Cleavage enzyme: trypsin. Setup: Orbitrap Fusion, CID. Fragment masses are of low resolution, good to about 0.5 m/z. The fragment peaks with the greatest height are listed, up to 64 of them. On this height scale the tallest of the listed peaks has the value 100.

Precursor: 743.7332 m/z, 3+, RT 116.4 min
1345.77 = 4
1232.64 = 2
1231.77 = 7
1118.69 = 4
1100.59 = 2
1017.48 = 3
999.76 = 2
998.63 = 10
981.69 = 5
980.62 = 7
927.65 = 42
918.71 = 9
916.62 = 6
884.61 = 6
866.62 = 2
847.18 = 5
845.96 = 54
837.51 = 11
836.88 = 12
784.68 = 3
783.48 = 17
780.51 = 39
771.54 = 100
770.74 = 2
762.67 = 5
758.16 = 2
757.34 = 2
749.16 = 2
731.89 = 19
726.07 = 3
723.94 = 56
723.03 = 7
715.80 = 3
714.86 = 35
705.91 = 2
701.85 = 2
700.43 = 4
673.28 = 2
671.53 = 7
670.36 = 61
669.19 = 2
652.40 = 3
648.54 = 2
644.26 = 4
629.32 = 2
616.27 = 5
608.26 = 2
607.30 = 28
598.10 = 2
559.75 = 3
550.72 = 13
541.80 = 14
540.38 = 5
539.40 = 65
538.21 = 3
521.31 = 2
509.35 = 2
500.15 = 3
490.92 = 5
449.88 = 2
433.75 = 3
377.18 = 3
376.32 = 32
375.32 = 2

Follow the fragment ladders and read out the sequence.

A precursor at m/z 743.7332 with charge 3+ means a neutral mass of 2228.178 Da.

Series: y; read from: C-terminus; start: water plus a proton (19.018):
y1 376.32: +357.30 = K(+229.16)
y2 539.40: +163.08 = Y
y3 670.36: +130.96 = M
y4 783.48: +113.12 = L/I
y5 884.61: +101.13 = T
y6 998.63: +114.02 = N
MH+ minus the last y ion: 1230.56 = a gap, not read here

Beginning at a proton (1.007), read the b ions from the N-terminus:
b? 629.32: +628.31 = a gap, not read here
b? 700.43: +71.11 = A
b? 916.62: +216.19 = possibly D + T, or E + S (order not shown)
b? 1017.48: +100.86 = T
b? 1118.69: +101.21 = T
b? 1231.77: +113.08 = L/I
b? 1345.77: +114.00 = N

Combined: (628.31 Da)A(216.19 Da)TTLNTLMYK[TMT6plex]. These steps give only the mass of each gap. I and L are not distinguished.

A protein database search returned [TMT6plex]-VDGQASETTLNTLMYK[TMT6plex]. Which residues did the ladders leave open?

628.31 = [TMT6plex]-VDGQ (calculated 628.338)
216.19 = SE (calculated 216.075)
Its calculated mass is 2228.176 Da, and the precursor gives 2228.178.

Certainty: almost certain
Fragment matches:
mz,ion
376.32,y1
539.40,y2
670.36,y3
783.48,y4
884.61,y5
998.63,y6
629.32,b4
700.43,b5
916.62,b7
1017.48,b8
1118.69,b9
559.75,b9^2
1231.77,b10
1345.77,b11
723.94,b12^2
780.51,b13^2
845.96,b14^2
927.65,b15^2
652.40,y3-H2O
866.62,y5-H2O
980.62,y6-H2O
1100.59,b9-H2O
550.72,b9-H2O^2
714.86,b12-H2O^2
771.54,b13-H2O^2
836.88,b14-H2O^2
918.71,b15-H2O^2
607.30,y8^2 or b10-H2O^2
377.18,y1 isotope
540.38,y2 isotope
671.53,y3 isotope
981.69,y6-H2O isotope
999.76,y6 isotope
1232.64,b10 isotope